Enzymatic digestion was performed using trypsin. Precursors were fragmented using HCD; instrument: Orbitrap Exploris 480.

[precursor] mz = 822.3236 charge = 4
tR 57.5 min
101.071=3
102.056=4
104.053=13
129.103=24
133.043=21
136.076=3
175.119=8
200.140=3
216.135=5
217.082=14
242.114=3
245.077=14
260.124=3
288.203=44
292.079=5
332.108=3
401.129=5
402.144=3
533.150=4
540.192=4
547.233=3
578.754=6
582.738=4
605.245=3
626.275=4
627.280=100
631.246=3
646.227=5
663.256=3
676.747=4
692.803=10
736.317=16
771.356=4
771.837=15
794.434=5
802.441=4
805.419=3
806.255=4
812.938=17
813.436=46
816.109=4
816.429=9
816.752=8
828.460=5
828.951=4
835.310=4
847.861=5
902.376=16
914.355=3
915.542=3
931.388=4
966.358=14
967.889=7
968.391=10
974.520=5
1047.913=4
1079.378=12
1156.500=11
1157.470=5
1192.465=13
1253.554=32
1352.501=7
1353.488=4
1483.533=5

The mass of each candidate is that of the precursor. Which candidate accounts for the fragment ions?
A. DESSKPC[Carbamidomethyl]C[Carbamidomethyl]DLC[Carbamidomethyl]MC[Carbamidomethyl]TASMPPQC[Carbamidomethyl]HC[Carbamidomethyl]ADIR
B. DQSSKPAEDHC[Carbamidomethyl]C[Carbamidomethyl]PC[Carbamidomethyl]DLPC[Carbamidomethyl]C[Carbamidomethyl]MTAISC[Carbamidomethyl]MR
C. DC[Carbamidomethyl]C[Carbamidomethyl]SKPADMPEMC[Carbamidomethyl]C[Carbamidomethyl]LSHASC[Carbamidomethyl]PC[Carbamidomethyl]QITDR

A fits best.

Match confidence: high
Assignments: y(1) +R (175.12), y(2) +I (288.20), y(6) (771.36), y(7) +C[Carbamidomethyl] (931.39), y(9) +PQ (1156.50), y(9)^2+ (578.75), y(10) +P (1253.55), y(10)^2+ (627.28), y(11)^2+ +M (692.80), y(12)^2+ +S (736.32), y(13)^2+ +A (771.84), y(15)^2+ +C[Carbamidomethyl]T (902.38), y(16)^2+ +M (967.89), y(17)^2+ +C[Carbamidomethyl] (1047.91), b(2) +DE (245.08), b(3) +S (332.11), b(5) +SK (547.23), b(9) (1079.38), b(9)^2+ (540.19), b(10) +L (1192.47), b(11) +C[Carbamidomethyl] (1352.50), b(11)^2+ (676.75), b(12) +M (1483.53), y(7)-NH3 (914.36), b(4)-H2O (401.13), b(6)-H2O (626.28), a(2) (217.08), int(SK) (216.14), int(TAS-H2O) (242.11), int(TAS) (260.12), int(C[Carbamidomethyl]M) (292.08), int(PC[Carbamidomethyl]C[Carbamidomethyl]D) (533.15), imm(Q) (101.07), imm(E) (102.06), imm(M) (104.05), imm(C(cam)) (133.04), y(16)^2+ isotope (968.39)